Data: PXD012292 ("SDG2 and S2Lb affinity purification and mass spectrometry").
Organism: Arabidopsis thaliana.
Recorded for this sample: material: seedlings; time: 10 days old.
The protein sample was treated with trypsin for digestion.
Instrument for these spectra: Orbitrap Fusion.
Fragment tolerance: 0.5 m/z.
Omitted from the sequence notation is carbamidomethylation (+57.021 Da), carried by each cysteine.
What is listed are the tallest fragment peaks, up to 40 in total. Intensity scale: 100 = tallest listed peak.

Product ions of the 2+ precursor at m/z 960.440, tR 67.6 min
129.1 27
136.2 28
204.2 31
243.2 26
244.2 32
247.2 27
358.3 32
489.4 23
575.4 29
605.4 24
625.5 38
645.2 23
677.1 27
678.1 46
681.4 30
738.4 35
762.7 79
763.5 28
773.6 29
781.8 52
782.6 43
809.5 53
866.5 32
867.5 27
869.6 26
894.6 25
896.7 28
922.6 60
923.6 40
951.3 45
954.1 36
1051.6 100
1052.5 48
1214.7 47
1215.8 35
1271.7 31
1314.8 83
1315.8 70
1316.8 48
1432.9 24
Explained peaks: 247.2 -> y2, 489.4 -> y4, 869.6 -> y7, 681.4 -> b6, 809.5 -> b7, 922.6 -> b8, 1051.6 -> b9, 1214.7 -> b10, 1271.7 -> b11, 951.3 -> parent-H2O(2+), 136.2 -> imm. Y, 923.6 -> b8 M+1, 1052.5 -> b9 M+1, 1215.8 -> b10 M+1
Top hit: LTHEEAQLEYGCLEDI (0.99)
Modified residues: only the fixed ones; Calculated monoisotopic mass: 1918.8619 Da; Intensity explained: 38%; Bonds covered: 8 of 15; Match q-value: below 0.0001; Precursor neutral mass: 1918.865 Da; Residues whose order the peaks leave open: L1-A6, L13-E14, D15-I16